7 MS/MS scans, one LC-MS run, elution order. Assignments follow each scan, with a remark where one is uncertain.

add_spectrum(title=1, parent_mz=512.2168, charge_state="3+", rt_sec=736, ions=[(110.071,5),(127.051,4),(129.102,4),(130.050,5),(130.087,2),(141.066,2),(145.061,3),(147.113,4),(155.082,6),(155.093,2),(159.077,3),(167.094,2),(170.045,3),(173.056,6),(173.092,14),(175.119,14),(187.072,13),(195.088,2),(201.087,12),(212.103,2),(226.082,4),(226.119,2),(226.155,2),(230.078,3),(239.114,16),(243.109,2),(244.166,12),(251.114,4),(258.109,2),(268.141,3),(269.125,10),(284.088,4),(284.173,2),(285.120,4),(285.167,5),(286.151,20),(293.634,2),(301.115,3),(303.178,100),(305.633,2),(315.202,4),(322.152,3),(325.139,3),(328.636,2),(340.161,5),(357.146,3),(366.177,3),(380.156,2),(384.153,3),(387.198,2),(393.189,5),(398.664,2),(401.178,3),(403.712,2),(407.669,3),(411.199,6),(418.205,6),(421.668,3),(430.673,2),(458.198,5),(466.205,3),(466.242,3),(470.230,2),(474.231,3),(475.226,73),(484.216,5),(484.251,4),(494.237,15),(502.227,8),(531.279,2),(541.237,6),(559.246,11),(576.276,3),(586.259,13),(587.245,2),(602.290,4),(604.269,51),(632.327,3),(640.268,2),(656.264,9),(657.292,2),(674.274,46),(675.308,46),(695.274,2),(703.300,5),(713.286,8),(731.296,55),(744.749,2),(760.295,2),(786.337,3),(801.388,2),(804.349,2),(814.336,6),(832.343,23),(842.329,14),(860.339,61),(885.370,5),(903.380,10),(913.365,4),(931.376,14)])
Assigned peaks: y1 +R at 175.119, y2 +Q at 303.178, y3 +D at 418.205, y4 +G at 475.226, y5 +E at 604.269, y6 +A at 675.308, y7 +E at 804.349, y13²⁺ at 703.300, b2 +ER at 286.151, b4 +ES at 502.227, b5 +G at 559.246, b6 +D at 674.274, b7 +G at 731.296, b8 +E at 860.339, b8²⁺ at 430.673, b9 +A at 931.376, y2-H2O at 285.167, y3-NH3 at 401.178, y4-NH3 at 458.198, y5-H2O at 586.259, y5-NH3 at 587.245, y5-H2O²⁺ at 293.634, y6-H2O at 657.292, y7-H2O at 786.337, b2-H2O at 268.141, b2-NH3 at 269.125, b4-H2O at 484.216, b5-H2O at 541.237, b6-H2O at 656.264, b6-H2O²⁺ at 328.636, b7-H2O at 713.286, b7-H2O²⁺ at 357.146, b8-H2O at 842.329, b8-H2O²⁺ at 421.668, b9-H2O at 913.365, a3 at 387.198, a4 at 474.231, a8 at 832.343, a9 at 903.380, int(SG-H2O) at 127.051, int(SG) at 145.061, int(GE-CO) at 159.077, int(GD) at 173.056, int(EA-CO) at 173.092, int(GE) at 187.072, int(EA) at 201.087, int(GDG) at 230.078, int(GEA) at 258.109, int(GDQ) at 301.115
Candidate: ERESGDGEAEGDQR (firm)
Theoretical neutral mass: 1533.6292 Da
Intensity explained: 78%
Backbone bonds with an ion: 12 of 13
Neutral mass: 1533.629 Da
Order not fixed by the main ion series: E3-S4

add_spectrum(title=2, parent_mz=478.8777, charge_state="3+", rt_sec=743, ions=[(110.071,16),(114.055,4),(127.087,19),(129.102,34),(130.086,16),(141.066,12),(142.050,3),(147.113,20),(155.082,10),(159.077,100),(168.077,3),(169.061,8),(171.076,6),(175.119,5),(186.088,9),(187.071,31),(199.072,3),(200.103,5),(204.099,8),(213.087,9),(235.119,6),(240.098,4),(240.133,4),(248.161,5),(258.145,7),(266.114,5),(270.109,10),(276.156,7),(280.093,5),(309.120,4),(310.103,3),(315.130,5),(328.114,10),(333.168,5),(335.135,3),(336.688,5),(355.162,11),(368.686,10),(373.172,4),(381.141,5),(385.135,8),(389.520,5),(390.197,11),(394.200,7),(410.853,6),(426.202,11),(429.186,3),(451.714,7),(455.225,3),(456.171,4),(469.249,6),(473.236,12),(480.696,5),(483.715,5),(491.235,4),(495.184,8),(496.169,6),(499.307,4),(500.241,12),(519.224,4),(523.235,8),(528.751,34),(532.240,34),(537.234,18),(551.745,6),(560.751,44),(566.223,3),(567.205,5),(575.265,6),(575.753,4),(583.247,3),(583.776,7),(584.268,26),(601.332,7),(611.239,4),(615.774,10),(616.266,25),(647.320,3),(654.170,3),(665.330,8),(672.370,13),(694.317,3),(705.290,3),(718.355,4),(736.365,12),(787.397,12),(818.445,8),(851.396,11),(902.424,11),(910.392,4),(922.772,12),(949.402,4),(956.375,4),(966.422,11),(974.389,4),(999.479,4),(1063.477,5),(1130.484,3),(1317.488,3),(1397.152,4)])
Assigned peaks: y1 +K at 147.113, y2 +E at 276.156, y3 +N at 390.197, y4 +M[Oxidation] at 537.234, y5 +K at 665.330, y5²⁺ at 333.168, y6 +A at 736.365, y6²⁺ at 368.686, y7 +D at 851.396, y7²⁺ at 426.202, y8 +D at 966.422, y8²⁺ at 483.715, y9 +P at 1063.477, y9²⁺ at 532.240, y10²⁺ +G at 560.751, b2 +DA at 187.071, b3 +Q at 315.130, y1-H2O at 129.102, y1-NH3 at 130.086, y2-H2O at 258.145, y3-NH3 at 373.172, y4-CH4SO at 473.236, y4-H2O at 519.224, y5-CH4SO at 601.332, y5-H2O at 647.320, y6-CH4SO at 672.370, y6-H2O at 718.355, y6-CH4SO²⁺ at 336.688, y7-CH4SO at 787.397, y7-CH4SO²⁺ at 394.200, y8-CH4SO at 902.424, y8-NH3 at 949.402, y8-CH4SO²⁺ at 451.714, y9-CH4SO at 999.479, y9-CH4SO²⁺ at 500.241, y9-H2O²⁺ at 523.235, y10-CH4SO²⁺ at 528.751, y10-H2O²⁺ at 551.745, y11-H2O²⁺ at 615.774, y11-NH3²⁺ at 616.266, b2-H2O at 169.061, b6-H2O at 566.223, b6-NH3 at 567.205, a2 at 159.077, int(GP-CO) at 127.087, int(GP) at 155.082, int(QG) at 186.088, int(AQ) at 200.103, int(PD) at 213.087, int(GPD) at 270.109, int(PDD) at 328.114, int(GPDD) at 385.135
Candidate: DAQGPDDAKM[Oxidation]NEK (firm)
Theoretical neutral mass: 1433.6093 Da
Intensity explained: 72%
Backbone bonds with an ion: 11 of 12
Neutral mass: 1433.611 Da
Order not fixed by the main ion series: D1-A2

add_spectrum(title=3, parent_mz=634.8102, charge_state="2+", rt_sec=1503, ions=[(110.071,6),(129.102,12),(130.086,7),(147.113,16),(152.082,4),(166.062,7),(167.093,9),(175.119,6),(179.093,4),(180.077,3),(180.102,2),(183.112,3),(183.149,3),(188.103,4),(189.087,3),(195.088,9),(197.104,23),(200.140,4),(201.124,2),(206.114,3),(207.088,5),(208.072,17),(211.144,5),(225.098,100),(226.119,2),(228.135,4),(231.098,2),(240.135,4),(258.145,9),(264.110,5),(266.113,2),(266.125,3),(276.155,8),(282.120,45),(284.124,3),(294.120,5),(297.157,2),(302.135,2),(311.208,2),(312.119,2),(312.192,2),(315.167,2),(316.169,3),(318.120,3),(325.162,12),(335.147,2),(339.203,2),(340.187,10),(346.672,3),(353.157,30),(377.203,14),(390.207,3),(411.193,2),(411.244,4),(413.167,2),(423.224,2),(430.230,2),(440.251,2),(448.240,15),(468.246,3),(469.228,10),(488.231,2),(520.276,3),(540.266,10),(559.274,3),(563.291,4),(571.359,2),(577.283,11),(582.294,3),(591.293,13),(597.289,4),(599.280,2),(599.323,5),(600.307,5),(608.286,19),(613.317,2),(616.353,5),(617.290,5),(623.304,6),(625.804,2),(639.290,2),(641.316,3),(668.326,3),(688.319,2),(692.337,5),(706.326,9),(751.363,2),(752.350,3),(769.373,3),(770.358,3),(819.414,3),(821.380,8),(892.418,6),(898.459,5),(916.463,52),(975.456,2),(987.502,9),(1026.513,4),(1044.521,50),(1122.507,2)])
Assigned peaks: y1 +K at 147.113, y2 +E at 276.155, y3 +T at 377.203, y4 +A at 448.240, y5 +E at 577.283, y6 +E at 706.326, y7 +L at 819.414, y8 +P at 916.463, y9 +A at 987.502, y10 +G at 1044.521, y11²⁺ +H at 591.293, b2 +SH at 225.098, b3 +G at 282.120, b4 +A at 353.157, b6 +PL at 563.291, b7 +E at 692.337, b7²⁺ at 346.672, b8 +E at 821.380, b8²⁺ at 411.193, b9 +A at 892.418, b11 +TE at 1122.507, y1-H2O at 129.102, y1-NH3 at 130.086, y2-H2O at 258.145, y4-H2O at 430.230, y5-H2O at 559.274, y6-H2O at 688.319, y8-H2O at 898.459, y10-H2O at 1026.513, y11-H2O²⁺ at 582.294, b2-H2O at 207.088, b3-H2O at 264.110, b4-H2O at 335.147, b10-H2O at 975.456, b10-H2O²⁺ at 488.231, a2 at 197.104, a4 at 325.162, p-H2O²⁺ at 625.804, int(HG-CO) at 167.093, int(PL-CO) at 183.149, int(HG) at 195.088, int(PL) at 211.144, int(GAP) at 226.119, int(TE) at 231.098, int(HGA) at 266.125, int(EAT-H2O) at 284.124, int(EAT) at 302.135, int(GAPL) at 339.203, int(PLE) at 340.187, int(PLEE) at 469.228, int(PLEEA) at 540.266, int(PLEEAT) at 641.316, imm H at 110.071
Candidate: SHGAPLEEATEK (firm)
Theoretical neutral mass: 1267.6044 Da
Intensity explained: 77%
Backbone bonds with an ion: 11 of 11
Neutral mass: 1267.606 Da
Order not fixed by the main ion series: none

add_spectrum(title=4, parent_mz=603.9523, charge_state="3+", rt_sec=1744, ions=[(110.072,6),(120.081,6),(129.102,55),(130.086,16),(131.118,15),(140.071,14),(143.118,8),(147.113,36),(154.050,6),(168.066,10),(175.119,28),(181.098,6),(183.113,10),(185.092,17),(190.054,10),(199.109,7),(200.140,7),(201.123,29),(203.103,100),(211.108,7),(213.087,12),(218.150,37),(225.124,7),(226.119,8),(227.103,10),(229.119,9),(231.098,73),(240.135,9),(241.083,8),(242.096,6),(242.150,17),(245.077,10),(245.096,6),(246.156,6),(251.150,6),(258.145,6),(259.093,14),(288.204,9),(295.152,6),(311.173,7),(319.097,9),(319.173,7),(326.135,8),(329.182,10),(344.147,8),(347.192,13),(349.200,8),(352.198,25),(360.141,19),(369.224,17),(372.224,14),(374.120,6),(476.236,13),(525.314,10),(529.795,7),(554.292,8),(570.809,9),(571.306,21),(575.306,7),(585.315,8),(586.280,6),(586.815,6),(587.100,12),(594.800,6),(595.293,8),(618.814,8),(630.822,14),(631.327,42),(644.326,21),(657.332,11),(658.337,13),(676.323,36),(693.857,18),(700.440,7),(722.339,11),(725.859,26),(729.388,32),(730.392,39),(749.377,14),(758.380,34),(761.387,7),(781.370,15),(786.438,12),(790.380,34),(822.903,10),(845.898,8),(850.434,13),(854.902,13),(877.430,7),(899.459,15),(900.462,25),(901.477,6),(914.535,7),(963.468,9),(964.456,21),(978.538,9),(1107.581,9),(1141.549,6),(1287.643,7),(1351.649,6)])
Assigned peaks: y1 +K at 147.113, y2 +A at 218.150, y3 +E at 347.192, y4 +E at 476.236, y5 +V at 575.306, y6 +M[Oxidation] at 722.339, y7 +K at 850.434, y8 +K at 978.538, y9 +E at 1107.581, y9²⁺ at 554.292, y10²⁺ +E at 618.814, y11 +D at 1351.649, y11²⁺ at 676.323, y12²⁺ +V at 725.859, y13²⁺ +E at 790.380, y14²⁺ +E at 854.902, b2 +TE at 231.098, b3 +E at 360.141, y1-H2O at 129.102, y1-NH3 at 130.086, y2-H2O at 200.140, y2-NH3 at 201.123, y3-H2O at 329.182, y6-CH4SO at 658.337, y7-CH4SO at 786.438, y8-CH4SO at 914.535, y10-CH4SO²⁺ at 586.815, y11-CH4SO at 1287.643, y11-CH4SO²⁺ at 644.326, y12-CH4SO²⁺ at 693.857, y13-CH4SO²⁺ at 758.380, y13-H2O²⁺ at 781.370, y14-CH4SO²⁺ at 822.903, y14-H2O²⁺ at 845.898, b2-H2O at 213.087, a2 at 203.103, int(EVD-H2O) at 326.135, int(EVD) at 344.147, int(DEE) at 374.120
Candidate: TEEVDEEKKM[Oxidation]VEEAK (firm)
Theoretical neutral mass: 1808.8350 Da
Intensity explained: 52%
Backbone bonds with an ion: 14 of 14
Neutral mass: 1808.835 Da
Order not fixed by the main ion series: none

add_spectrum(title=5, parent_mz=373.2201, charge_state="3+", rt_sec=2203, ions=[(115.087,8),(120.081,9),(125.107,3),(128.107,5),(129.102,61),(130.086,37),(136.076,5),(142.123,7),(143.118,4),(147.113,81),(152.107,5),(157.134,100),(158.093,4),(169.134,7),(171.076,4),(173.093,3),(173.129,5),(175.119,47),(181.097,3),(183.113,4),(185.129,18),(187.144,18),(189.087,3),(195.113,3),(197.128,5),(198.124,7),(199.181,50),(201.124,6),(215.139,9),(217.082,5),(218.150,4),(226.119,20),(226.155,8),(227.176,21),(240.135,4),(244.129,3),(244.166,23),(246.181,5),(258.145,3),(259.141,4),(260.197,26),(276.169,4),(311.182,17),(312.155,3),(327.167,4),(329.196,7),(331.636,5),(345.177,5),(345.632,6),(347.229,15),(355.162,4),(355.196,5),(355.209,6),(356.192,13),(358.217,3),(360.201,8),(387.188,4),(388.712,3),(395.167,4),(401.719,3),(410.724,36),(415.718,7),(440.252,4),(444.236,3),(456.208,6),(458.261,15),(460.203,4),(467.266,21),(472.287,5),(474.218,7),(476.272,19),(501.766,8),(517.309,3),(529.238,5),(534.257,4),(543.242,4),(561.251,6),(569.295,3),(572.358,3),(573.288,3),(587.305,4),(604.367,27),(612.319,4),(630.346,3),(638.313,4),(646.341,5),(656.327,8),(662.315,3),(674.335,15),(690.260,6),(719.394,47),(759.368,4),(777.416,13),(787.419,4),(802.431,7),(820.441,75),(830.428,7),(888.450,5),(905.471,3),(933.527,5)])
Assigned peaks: y1 +K at 147.113, y2 +L at 260.197, y3 +S at 347.229, y4 +E at 476.272, y5 +K at 604.367, y6 +D at 719.394, y6²⁺ at 360.201, y7 +T at 820.441, y7²⁺ at 410.724, y8 +L at 933.527, y8²⁺ at 467.266, b2 +AL at 185.129, y1-H2O at 129.102, y1-NH3 at 130.086, y4-H2O at 458.261, y7-H2O at 802.431, y7-H2O²⁺ at 401.719, a2 at 157.134, int(SL-CO) at 173.129, int(SL-H2O) at 183.113, int(LT-CO) at 187.144, int(TD-CO) at 189.087, int(LT-H2O) at 197.128, int(LL-CO) at 199.181, int(SL) at 201.124, int(LT) at 215.139, int(TD) at 217.082, int(LL) at 227.176, int(KE-H2O) at 240.135, int(DK) at 244.129, int(KE) at 258.145, int(TDK-H2O) at 327.167, int(TDK) at 345.177, int(DKES) at 460.203, int(TDKE) at 474.218
Candidate: ALLTDKESLK (firm)
Theoretical neutral mass: 1116.6390 Da
Intensity explained: 64%
Backbone bonds with an ion: 8 of 9
Neutral mass: 1116.638 Da
Order not fixed by the main ion series: A1-L2

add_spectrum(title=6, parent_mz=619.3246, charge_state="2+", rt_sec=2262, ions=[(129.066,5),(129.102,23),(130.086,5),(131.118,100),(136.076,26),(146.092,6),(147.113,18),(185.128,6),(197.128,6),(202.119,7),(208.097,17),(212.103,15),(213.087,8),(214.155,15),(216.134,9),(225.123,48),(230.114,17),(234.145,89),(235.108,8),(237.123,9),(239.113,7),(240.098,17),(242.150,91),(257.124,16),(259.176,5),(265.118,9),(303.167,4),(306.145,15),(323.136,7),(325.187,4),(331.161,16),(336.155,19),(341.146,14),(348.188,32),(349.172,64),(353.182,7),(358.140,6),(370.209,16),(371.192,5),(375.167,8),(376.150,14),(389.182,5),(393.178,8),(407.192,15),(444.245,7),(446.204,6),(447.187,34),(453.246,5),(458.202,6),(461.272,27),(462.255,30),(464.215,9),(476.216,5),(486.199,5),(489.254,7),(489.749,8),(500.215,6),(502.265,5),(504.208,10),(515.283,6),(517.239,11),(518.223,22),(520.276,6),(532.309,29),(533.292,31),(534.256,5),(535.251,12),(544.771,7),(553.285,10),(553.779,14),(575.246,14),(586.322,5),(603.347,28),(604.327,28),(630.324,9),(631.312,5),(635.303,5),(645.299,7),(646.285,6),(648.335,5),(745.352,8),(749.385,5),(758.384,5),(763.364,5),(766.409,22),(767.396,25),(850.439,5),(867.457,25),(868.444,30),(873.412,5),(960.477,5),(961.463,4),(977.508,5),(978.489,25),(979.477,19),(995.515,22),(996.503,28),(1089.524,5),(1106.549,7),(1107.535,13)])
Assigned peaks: y1 +K at 147.113, y2 +S at 234.145, y3 +N[Deamidated] at 349.172, y4 +L at 462.255, y5 +A at 533.292, y6 +A at 604.327, y7 +Y at 767.396, y8 +T at 868.444, y9 +Q at 996.503, b2 +LQ at 242.150, b3 +Q at 370.209, y1-H2O at 129.102, y1-NH3 at 130.086, y2-H2O at 216.134, y3-H2O at 331.161, y4-H2O at 444.245, y5-H2O at 515.283, y6-H2O at 586.322, y7-H2O at 749.385, y8-H2O at 850.439, y9-H2O at 978.489, y9-NH3 at 979.477, y9-H2O²⁺ at 489.749, y10-H2O at 1106.549, y10-NH3 at 1107.535, y10-H2O²⁺ at 553.779, b2-NH3 at 225.123, b3-NH3 at 353.182, b4-H2O at 453.246, b7-H2O at 758.384, a2 at 214.155, int(AL) at 185.128, int(QT-CO) at 202.119, int(QT-H2O) at 212.103, int(QT) at 230.114, int(YA) at 235.108, int(TY-CO) at 237.123, int(QQ) at 257.124, int(TY) at 265.118, int(YAA) at 306.145, int(TYA) at 336.155, int(AALN[Deamidated]) at 371.192, int(QTY-H2O) at 375.167, int(QTY) at 393.178, int(TYAA) at 407.192, int(QTYA) at 464.215, imm Y at 136.076
Candidate: LQQTYAALN[Deamidated]SK (fair); LQQ[Deamidated]TYAALNSK (speculative)
Localization is not certain.
Neutral mass: 1236.635 Da

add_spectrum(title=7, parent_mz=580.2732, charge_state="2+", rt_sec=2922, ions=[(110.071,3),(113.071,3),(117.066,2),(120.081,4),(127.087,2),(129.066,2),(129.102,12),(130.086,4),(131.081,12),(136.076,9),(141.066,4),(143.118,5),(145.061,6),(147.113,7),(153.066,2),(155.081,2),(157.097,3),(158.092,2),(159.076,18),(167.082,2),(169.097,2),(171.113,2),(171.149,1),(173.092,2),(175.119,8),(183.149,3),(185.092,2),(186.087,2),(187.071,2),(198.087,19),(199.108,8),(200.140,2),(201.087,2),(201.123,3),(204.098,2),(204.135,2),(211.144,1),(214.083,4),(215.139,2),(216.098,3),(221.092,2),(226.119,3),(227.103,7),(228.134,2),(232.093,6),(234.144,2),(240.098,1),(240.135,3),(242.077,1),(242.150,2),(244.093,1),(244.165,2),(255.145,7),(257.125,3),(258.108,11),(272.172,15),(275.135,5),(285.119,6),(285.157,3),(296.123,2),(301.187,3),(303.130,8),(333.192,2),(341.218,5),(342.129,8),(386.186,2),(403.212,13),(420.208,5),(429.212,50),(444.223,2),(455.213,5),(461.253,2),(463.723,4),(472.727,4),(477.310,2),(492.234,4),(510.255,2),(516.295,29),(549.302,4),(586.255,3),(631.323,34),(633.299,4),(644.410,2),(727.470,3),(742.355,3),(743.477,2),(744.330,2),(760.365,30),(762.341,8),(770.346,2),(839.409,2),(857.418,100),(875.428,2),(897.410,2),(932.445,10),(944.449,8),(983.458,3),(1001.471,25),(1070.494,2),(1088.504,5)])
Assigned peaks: y1 +R at 175.119, y2 +P at 272.172, y3 +M at 403.212, y4 +L at 516.295, y5 +D at 631.323, y6 +E at 760.365, y7 +P at 857.418, y7²⁺ at 429.212, y8 +S at 944.449, y8²⁺ at 472.727, y9 +G at 1001.471, y10 +S at 1088.504, b2 +AS at 159.076, b3 +G at 216.098, b4 +S at 303.130, y1-NH3 at 158.092, y2-NH3 at 255.145, y3-NH3 at 386.186, y6-H2O at 742.355, y7-H2O at 839.409, y7-H2O²⁺ at 420.208, y8-H2O²⁺ at 463.723, y9-H2O at 983.458, y9-H2O²⁺ at 492.234, y10-H2O at 1070.494, b2-H2O at 141.066, b3-H2O at 198.087, b4-H2O at 285.119, a2 at 131.081, a4 at 275.135, int(SG-CO) at 117.066, int(SG) at 145.061, int(SP-CO) at 157.097, int(SP-H2O) at 167.082, int(SP) at 185.092, int(PE-CO) at 199.108, int(SGS-H2O) at 214.083, int(PE) at 227.103, int(SGS) at 232.093, int(PED) at 342.129, int(PEDL) at 455.213, int(PEDLM) at 586.255
Candidate: ASGSPEDLMPR (firm)
Theoretical neutral mass: 1158.5339 Da
Intensity explained: 73%
Backbone bonds with an ion: 10 of 10
Neutral mass: 1158.532 Da
Order not fixed by the main ion series: none

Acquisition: Origin (species): Homo sapiens. Sample conditions: clinical group: histologically normal; time: adult; material: natural killer cells; extract: SDS-PAGE gel protein fractionation; method: gel fractionation, LTQ Orbitrap Elite; fraction: 05. The digest was prepared with trypsin. Spectra were acquired by HCD fragmentation.